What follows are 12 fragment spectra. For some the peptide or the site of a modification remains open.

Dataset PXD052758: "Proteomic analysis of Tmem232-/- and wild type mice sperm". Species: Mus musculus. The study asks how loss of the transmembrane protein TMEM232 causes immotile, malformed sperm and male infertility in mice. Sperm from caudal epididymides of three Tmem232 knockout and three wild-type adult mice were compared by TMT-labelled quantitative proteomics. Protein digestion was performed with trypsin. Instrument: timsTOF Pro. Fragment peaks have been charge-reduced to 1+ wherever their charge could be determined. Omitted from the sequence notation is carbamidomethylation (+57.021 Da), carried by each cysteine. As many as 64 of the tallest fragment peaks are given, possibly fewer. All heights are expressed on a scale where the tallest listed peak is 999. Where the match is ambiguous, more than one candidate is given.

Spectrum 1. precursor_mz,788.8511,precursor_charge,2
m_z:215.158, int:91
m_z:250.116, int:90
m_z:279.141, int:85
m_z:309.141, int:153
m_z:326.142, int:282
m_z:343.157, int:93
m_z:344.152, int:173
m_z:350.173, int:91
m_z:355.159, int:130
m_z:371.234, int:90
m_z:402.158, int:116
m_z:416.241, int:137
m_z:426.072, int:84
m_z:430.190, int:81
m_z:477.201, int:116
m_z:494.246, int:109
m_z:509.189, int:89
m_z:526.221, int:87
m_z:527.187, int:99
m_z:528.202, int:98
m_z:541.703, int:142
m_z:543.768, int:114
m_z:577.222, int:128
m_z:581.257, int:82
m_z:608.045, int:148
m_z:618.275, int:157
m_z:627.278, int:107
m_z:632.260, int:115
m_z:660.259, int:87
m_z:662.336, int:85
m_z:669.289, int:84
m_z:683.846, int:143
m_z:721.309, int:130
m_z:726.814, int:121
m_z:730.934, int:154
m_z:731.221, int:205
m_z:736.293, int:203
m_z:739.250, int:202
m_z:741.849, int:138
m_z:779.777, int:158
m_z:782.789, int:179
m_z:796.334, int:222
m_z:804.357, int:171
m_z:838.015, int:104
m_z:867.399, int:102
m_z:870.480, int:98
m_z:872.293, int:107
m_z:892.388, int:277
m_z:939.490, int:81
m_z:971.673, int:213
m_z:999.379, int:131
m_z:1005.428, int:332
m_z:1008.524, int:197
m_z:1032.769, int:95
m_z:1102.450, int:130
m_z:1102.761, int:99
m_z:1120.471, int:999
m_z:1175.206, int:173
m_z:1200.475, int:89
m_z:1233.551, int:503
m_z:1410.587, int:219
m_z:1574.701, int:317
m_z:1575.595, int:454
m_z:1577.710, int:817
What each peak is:
326.142 → b3-H2O
343.157 → int IN[+0.9840]N
344.152 → b3
430.190 → int IN[+0.9840]NS
618.275 → y5
669.289 → b6-NH3
804.357 → y6
1005.428 → y8
1102.450 → y9-H2O
1120.471 → y9
1233.551 → y10
Sequence: NTQIN[+0.9840]NSWGQEER (85%) / another sequence or form (15%)
Chemical formula: C64H97N21O26

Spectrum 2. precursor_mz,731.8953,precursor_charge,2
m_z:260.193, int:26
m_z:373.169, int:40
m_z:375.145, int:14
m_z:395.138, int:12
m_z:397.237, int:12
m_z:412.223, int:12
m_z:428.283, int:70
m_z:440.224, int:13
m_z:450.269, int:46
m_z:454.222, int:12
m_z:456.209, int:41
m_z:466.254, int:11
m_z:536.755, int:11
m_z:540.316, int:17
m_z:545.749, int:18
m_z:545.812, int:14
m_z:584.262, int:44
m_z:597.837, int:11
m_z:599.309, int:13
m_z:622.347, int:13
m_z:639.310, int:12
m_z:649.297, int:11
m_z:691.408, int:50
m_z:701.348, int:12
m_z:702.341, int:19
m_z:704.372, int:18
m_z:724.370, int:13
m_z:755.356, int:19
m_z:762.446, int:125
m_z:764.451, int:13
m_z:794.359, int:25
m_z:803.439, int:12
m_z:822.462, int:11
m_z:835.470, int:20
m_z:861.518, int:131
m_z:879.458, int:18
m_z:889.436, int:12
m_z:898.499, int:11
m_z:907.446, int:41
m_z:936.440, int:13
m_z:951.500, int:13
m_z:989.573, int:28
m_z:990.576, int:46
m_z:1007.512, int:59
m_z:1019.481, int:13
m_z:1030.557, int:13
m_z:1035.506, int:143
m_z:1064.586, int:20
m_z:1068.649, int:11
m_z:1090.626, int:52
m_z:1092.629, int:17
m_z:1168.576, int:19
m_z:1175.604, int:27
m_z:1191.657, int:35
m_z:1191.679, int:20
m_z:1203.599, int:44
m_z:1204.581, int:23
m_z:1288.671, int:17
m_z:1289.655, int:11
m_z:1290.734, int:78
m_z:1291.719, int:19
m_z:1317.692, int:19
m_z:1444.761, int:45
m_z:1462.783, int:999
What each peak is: none made
Sequence: no reliable match

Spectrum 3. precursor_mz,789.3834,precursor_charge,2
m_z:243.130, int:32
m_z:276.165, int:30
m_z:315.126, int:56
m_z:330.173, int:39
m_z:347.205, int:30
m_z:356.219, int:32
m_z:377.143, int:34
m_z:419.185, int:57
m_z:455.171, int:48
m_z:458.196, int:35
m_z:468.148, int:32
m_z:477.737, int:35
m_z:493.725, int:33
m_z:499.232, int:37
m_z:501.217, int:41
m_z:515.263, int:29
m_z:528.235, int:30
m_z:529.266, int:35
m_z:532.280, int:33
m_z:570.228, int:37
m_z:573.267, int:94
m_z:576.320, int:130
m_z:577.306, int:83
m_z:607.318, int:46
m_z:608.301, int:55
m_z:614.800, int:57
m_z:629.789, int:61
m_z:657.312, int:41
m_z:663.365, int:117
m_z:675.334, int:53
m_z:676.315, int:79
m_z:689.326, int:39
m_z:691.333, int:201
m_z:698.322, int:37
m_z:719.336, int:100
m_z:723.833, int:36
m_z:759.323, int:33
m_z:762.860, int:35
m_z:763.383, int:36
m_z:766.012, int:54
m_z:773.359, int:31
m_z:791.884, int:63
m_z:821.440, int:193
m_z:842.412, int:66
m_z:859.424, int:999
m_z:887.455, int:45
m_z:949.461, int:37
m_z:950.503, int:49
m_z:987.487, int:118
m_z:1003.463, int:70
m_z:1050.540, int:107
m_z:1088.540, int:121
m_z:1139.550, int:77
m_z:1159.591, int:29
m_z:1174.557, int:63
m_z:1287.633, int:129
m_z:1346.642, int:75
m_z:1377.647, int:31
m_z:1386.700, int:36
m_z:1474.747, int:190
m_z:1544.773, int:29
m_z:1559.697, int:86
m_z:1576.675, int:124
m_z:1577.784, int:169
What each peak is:
276.165 → y2
330.173 → y3-NH3
347.205 → y3
573.267 → b6-H2O
576.320 → y5
689.326 → y13++
691.333 → y6
719.336 → b7
723.833 → y14-H2O++
842.412 → y8-NH3
859.424 → y8
987.487 → y9
1088.540 → y10
1159.591 → y11
1377.647 → y13
Sequence: ISSMATQPAN[+0.9840]TQATR (90%) / ISSMATQPANTQ[+0.9840]ATR (10%)
The peaks do not settle the modification site.
Chemical formula: C63H108N20O25S

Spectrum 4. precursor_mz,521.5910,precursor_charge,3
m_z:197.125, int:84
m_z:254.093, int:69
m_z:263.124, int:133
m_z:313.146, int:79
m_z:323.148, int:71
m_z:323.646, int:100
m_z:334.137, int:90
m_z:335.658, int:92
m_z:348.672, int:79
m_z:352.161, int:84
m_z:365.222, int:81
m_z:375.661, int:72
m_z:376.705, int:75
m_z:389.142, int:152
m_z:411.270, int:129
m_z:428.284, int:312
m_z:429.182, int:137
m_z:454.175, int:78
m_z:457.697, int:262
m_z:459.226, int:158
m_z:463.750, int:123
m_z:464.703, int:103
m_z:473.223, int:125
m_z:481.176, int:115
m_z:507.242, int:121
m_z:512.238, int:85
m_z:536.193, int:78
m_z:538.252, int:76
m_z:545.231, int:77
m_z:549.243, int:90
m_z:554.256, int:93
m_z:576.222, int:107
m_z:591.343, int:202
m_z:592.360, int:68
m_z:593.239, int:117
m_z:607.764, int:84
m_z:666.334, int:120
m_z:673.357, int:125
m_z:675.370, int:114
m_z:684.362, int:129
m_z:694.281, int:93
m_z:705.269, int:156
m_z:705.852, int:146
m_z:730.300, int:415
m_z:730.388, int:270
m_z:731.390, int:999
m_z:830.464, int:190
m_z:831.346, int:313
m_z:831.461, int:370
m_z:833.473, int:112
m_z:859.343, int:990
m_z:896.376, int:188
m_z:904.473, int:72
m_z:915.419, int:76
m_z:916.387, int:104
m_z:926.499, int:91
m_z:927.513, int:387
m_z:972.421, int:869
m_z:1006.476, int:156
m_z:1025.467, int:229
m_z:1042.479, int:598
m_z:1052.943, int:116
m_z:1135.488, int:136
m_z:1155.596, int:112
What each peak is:
428.284 → y4
591.343 → y5
593.239 → b5
607.764 → b10-H2O++
730.300 → b6
831.346 → a7
833.473 → y7
859.343 → b7
972.421 → b8
1135.488 → b9
Sequence: GPDHWHELYPIAK (45%) / another sequence or form (55%)

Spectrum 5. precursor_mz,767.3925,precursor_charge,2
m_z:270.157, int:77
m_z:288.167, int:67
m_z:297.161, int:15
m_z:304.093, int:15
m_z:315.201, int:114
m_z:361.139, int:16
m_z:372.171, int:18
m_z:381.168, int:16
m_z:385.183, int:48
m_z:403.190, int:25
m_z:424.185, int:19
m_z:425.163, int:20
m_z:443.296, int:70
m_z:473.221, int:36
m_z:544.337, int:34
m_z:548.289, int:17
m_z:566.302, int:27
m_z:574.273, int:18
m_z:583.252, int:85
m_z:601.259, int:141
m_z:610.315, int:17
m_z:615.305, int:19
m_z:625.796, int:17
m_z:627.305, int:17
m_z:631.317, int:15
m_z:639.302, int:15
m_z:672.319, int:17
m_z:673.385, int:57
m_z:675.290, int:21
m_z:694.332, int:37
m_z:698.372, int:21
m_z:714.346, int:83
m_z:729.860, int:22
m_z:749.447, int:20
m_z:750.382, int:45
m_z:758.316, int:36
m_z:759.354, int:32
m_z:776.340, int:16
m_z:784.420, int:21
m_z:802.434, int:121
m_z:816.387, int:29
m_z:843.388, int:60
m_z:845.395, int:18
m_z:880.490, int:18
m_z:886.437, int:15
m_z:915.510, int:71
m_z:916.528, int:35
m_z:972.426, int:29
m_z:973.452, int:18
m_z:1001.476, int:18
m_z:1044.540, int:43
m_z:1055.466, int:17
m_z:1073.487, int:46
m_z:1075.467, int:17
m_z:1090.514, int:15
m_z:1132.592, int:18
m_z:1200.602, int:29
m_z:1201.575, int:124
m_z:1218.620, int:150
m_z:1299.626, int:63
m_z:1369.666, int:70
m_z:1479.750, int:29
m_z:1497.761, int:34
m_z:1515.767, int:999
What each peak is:
288.167 → a2
315.201 → y3
385.183 → b3-H2O
403.190 → b3
443.296 → y4
473.221 → int IEET
544.337 → y5
566.302 → y10++
601.259 → b5-H2O
673.385 → y6
694.332 → b12++
714.346 → b6-H2O
784.420 → y7-H2O
802.434 → y7
843.388 → b7-H2O
915.510 → y8
972.426 → b8-H2O
1044.540 → y9
1073.487 → b9-H2O
1200.602 → y11-H2O
1201.575 → b10-H2O
1218.620 → y11
1299.626 → b11-NH3
1369.666 → b12-H2O
Sequence: W[+15.9949]LSSEIEETKPAK (75%) / another sequence or form (25%)

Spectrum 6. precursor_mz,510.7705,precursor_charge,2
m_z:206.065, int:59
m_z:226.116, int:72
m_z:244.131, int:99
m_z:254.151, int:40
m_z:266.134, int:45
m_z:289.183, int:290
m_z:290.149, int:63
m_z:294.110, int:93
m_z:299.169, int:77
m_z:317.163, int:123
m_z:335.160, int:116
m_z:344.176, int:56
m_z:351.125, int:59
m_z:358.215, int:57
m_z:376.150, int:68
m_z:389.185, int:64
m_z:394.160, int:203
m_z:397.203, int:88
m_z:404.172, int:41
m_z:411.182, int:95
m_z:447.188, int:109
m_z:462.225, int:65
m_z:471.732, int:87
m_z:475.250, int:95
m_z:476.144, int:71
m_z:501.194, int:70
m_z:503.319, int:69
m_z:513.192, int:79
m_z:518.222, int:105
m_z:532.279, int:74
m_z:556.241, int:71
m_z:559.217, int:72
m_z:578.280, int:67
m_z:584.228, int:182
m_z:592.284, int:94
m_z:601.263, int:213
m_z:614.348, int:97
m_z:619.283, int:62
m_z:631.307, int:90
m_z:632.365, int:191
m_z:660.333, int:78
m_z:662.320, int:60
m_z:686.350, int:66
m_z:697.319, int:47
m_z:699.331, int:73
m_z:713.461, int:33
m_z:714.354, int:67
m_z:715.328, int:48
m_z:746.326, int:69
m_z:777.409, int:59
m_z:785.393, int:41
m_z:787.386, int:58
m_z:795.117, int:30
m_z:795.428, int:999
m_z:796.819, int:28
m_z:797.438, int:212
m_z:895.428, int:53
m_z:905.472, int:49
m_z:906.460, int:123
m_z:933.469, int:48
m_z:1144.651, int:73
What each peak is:
226.116 → b2
289.183 → y3
376.150 → int YET-H2O
389.185 → b3
394.160 → int YET
501.194 → b4-NH3
503.319 → y5
518.222 → b4
601.263 → b5-H2O
614.348 → y6-H2O
619.283 → b5
632.365 → y6
714.354 → b6-H2O
715.328 → b6-NH3
777.409 → y7-H2O
785.393 → b7-H2O
795.428 → y7
905.472 → y8-H2O
906.460 → y8-NH3
Sequence: [+26.0157]-AQYETIAAK (90%)

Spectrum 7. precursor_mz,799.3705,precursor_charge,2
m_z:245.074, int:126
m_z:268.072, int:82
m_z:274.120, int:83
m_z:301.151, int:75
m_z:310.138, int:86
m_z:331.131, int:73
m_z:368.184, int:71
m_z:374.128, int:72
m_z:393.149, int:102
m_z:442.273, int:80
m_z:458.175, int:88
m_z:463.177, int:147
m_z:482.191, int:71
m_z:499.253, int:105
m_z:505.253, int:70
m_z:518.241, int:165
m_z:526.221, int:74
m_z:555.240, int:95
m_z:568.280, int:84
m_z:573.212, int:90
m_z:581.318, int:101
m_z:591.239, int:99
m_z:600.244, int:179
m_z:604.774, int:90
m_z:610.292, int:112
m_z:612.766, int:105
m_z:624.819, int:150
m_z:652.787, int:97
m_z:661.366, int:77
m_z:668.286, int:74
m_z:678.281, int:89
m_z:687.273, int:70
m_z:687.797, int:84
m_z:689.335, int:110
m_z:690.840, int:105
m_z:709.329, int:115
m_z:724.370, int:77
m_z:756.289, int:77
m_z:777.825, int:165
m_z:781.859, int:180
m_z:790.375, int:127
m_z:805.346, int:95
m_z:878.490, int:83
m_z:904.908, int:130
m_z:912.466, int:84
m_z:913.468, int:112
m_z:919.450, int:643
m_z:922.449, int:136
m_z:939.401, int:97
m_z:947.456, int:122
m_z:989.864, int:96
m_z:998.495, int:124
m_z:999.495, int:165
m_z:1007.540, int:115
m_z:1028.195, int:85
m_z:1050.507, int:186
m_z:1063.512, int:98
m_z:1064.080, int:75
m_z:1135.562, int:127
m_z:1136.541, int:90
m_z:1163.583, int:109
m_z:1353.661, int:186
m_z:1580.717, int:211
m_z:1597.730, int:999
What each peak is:
245.074 → b2
374.128 → b3-H2O
463.177 → b4
568.280 → y10++
600.244 → b5
687.273 → b6
756.289 → b7-H2O
790.375 → prec-H2O++
998.495 → y9
1135.562 → y10
1353.661 → y12
1597.730 → prec
Sequence: EDFAHSSFQMALSK (60%) / another sequence or form (40%)

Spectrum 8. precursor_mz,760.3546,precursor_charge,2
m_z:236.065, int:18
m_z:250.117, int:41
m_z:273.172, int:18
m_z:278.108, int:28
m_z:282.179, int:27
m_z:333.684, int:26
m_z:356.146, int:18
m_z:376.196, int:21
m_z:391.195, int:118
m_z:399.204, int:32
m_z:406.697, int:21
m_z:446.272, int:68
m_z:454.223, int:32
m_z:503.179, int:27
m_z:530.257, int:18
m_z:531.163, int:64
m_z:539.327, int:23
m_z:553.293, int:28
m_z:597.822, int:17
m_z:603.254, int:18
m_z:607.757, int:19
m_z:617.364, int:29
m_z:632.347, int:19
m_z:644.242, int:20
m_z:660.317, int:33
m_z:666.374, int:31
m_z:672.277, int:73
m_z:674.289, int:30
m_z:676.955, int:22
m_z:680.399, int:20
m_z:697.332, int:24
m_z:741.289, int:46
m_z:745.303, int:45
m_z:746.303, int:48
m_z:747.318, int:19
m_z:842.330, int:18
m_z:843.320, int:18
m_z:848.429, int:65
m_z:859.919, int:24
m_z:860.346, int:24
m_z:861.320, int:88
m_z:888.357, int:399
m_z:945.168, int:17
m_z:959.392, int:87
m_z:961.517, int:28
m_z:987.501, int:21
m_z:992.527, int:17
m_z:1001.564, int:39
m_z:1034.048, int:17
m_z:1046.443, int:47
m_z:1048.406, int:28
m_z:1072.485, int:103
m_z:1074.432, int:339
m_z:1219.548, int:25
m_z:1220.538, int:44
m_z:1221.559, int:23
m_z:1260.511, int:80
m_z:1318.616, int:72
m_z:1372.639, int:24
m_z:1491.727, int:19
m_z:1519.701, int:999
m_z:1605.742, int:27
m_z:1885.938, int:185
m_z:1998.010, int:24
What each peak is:
446.272 → y3
632.347 → y4
672.277 → b5
741.289 → b6-H2O
848.429 → y6
888.357 → b7
961.517 → y7
1046.443 → a8
1074.432 → b8
1260.511 → b9
1519.701 → prec
Sequence: M[+15.9949]E[-18.0106]NWLSEWWLK (70%) / ME[-18.0106]NW[+15.9949]LSEWWLK (15%) / another sequence or form (15%)
The peaks do not settle the modification site.

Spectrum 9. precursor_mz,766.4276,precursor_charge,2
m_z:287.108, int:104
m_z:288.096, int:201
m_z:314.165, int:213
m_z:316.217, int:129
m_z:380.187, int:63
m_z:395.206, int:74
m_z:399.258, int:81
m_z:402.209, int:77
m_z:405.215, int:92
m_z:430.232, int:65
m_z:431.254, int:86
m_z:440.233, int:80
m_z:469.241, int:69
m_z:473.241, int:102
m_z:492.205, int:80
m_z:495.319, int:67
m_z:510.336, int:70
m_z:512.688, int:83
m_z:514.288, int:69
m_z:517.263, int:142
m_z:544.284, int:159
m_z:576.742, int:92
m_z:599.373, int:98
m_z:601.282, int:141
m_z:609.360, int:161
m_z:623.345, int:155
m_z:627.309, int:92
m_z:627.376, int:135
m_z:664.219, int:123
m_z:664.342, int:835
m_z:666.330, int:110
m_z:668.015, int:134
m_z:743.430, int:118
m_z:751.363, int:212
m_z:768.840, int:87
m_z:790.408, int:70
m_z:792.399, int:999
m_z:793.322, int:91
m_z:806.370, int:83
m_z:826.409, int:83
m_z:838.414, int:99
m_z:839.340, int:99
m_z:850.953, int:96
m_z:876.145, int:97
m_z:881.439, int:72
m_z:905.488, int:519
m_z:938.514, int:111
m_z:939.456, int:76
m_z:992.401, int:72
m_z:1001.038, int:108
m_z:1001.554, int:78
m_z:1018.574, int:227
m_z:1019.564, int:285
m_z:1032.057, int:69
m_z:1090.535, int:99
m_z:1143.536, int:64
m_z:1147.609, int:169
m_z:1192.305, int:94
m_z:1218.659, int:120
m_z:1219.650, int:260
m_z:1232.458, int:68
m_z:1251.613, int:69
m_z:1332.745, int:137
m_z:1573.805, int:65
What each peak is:
514.288 → b5
517.263 → y5
599.373 → a6
609.360 → b6-H2O
627.376 → b6
664.342 → y6
792.399 → y7
905.488 → y8
1001.554 → y9-NH3
1018.574 → y9
1147.609 → y10
1218.659 → y11
Sequence: SLIAELLQFSPSAR (99%)
Chemical formula: C69H114N18O21

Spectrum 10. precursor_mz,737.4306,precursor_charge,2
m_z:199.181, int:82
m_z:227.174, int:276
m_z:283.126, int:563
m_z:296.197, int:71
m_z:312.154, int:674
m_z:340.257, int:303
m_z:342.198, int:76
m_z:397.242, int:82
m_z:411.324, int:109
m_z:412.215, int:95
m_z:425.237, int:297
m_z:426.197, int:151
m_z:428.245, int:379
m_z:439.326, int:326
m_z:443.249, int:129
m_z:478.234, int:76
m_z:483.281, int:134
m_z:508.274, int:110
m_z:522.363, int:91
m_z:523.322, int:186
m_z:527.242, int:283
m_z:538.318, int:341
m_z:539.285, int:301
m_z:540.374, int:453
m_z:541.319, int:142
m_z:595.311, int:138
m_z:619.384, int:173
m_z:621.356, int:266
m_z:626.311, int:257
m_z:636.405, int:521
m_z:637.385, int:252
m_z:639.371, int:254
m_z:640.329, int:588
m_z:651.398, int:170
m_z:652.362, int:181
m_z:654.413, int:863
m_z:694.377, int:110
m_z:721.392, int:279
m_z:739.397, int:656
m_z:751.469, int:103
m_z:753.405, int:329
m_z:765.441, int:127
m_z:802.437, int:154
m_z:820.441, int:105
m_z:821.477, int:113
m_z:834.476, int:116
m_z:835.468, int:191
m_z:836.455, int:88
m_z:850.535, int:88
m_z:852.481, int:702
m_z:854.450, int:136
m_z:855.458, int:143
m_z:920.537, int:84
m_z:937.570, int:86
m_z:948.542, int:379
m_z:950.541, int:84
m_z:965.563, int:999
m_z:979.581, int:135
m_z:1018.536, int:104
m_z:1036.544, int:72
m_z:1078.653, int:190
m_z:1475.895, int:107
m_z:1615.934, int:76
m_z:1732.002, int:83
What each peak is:
199.181 → a2
227.174 → b2
283.126 → y2
312.154 → int PVD
340.257 → b3
342.198 → int DIL
412.215 → int VTNP
425.237 → int PVDI
426.197 → int NPVD
428.245 → int IVTN
439.326 → b4
443.249 → int DILT
522.363 → b5-H2O
538.318 → int PVDIL
540.374 → b5
636.405 → b6-H2O
637.385 → b6-NH3
639.371 → int PVDILT
654.413 → b6
751.469 → b7
802.437 → y7-H2O
820.441 → y7
850.535 → b8
937.570 → a9
948.542 → b9-NH3
965.563 → b9
1078.653 → b10
Sequence: IIIVTNPVDILTY (99%)
Chemical formula: C70H116N14O20

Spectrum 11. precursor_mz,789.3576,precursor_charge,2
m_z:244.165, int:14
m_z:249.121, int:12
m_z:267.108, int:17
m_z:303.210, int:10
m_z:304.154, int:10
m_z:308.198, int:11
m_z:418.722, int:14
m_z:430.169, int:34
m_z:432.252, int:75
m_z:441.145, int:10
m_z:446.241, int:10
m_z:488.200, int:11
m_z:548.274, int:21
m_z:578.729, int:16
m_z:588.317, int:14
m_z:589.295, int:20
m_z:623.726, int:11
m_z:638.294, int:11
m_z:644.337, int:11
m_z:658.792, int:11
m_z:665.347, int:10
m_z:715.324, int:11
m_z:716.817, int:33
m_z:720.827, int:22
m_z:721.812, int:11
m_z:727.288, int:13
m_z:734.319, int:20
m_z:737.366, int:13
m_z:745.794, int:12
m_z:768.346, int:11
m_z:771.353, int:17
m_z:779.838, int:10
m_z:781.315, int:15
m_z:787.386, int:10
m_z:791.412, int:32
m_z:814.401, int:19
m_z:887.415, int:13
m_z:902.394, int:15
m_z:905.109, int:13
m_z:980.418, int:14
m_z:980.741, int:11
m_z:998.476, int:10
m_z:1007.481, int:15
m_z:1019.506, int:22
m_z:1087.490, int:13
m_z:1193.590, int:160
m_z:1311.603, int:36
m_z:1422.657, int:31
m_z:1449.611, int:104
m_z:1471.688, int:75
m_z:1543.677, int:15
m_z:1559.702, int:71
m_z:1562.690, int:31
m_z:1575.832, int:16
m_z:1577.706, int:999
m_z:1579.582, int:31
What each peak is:
267.108 → b2
303.210 → y2
430.169 → b3
432.252 → y3
720.827 → y11++
902.394 → b7
1019.506 → y8
1311.603 → y10
1422.657 → y11-H2O
1577.706 → prec
Sequence: HEYETELEDERK (80%) / another sequence or form (20%)

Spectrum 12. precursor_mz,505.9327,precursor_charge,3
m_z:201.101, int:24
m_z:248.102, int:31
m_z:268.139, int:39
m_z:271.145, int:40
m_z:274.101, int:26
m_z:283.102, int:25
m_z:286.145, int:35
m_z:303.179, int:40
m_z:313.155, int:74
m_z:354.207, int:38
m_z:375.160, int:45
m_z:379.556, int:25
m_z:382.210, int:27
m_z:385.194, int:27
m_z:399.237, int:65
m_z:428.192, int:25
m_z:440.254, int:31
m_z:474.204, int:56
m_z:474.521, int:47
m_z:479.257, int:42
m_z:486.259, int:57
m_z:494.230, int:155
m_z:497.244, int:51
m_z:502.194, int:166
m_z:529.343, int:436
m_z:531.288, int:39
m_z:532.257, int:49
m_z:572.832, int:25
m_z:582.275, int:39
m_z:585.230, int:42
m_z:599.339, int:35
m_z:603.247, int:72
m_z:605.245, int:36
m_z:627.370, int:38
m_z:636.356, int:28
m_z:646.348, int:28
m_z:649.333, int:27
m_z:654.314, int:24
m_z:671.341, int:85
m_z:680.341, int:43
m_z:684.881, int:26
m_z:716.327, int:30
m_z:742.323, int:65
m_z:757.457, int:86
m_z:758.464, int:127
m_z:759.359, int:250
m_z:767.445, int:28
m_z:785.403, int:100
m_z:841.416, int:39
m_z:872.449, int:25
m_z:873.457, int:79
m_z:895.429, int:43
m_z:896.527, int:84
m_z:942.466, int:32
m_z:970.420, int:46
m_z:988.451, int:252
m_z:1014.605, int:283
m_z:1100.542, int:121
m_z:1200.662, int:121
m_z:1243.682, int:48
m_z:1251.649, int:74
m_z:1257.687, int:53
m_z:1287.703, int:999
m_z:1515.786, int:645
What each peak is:
286.145 → y2-NH3
303.179 → y2
399.237 → y3-NH3
474.204 → a5
494.230 → b9++
502.194 → b5
529.343 → y4
585.230 → b6-H2O
603.247 → b6
671.341 → b12++
684.881 → y12++
742.323 → b7-NH3
757.457 → y6
759.359 → b7
896.527 → y7-NH3
970.420 → b9-NH3
1014.605 → y8
1100.542 → b10
1200.662 → y10
1515.786 → prec
Sequence: M[+15.9949]VS[-18.0106]GETRLDLLQR (65%) / M[+15.9949]VSGE[-18.0106]TRLDLLQR (10%) / another sequence or form (25%)
The peaks do not settle the modification site.